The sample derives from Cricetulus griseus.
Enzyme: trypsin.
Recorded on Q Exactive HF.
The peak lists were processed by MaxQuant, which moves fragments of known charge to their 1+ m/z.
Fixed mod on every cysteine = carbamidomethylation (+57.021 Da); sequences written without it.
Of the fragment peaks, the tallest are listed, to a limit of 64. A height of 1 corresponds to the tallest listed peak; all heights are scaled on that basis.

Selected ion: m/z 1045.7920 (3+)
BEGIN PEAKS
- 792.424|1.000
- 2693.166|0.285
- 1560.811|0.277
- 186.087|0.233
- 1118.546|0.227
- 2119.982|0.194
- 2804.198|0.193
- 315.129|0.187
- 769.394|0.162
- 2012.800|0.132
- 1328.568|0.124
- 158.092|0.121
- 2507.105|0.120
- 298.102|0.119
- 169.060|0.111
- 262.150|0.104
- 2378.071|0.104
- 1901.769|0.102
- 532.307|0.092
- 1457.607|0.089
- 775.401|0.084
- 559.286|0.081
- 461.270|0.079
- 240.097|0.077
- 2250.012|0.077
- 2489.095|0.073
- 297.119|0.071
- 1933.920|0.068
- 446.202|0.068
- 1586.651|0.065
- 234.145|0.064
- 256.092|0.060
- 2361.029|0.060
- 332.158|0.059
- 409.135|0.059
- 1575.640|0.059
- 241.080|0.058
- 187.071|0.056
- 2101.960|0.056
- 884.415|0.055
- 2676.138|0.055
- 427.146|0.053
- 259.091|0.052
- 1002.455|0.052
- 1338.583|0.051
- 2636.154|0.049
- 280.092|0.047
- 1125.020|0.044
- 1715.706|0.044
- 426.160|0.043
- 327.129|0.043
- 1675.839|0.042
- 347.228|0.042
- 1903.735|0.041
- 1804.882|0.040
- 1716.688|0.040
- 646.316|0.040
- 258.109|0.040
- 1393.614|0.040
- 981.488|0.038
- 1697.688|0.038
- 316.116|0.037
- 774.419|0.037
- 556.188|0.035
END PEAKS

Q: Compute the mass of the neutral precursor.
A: It comes to 3134.354 Da, via (m/z − 1.00728) × 3.

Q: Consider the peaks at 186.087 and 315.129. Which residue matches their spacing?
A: The gap is 129.042, which matches glutamate (E), residue mass 129.043.

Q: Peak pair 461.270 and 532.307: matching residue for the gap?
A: Gap 71.037: alanine (A), residue mass 71.037.

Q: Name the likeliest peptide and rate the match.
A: NAEQGEEEEGEEEDGRTKPNDPYANLSK
Est. probability: 99%

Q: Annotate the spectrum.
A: [(792.424, "y7"), (2693.166, "y24"), (1560.811, "y14"), (186.087, "b2"), (1118.546, "y10"), (2119.982, "y19"), (2804.198, "y25-NH3"), (315.129, "b3"), (158.092, "a2"), (2507.105, "y22"), (298.102, "b3-NH3"), (169.060, "b2-NH3"), (2378.071, "y21"), (532.307, "y5"), (775.401, "y7-NH3"), (559.286, "int. PYANL"), (461.270, "y4"), (240.097, "int. EQ-H2O"), (2489.095, "y22-H2O"), (297.119, "b3-H2O"), (1933.920, "y17"), (446.202, "int. PYAN"), (234.145, "y2"), (2361.029, "y21-NH3"), (332.158, "int. PYA"), (241.080, "int. EE-H2O"), (187.071, "int. GE"), (2101.960, "y19-H2O"), (2676.138, "y24-NH3"), (259.091, "int. EE"), (1338.583, "y24-NH3 2+"), (2636.154, "y23"), (1125.020, "y20 2+"), (426.160, "b4-NH3"), (327.129, "int. PND"), (1675.839, "y15"), (347.228, "y3"), (1804.882, "y16"), (646.316, "int. PYANLS"), (258.109, "int. EQ"), (774.419, "y7-H2O")]

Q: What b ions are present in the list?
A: b2 and b3.

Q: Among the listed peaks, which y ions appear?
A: y2, y3, y4, y5, y7, y10, y14, y15, y16, y17, y19, y20, y21, y22, y23 and y24.

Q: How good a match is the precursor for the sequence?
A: The calculated m/z is 1045.7922, so the error is -0.2 ppm.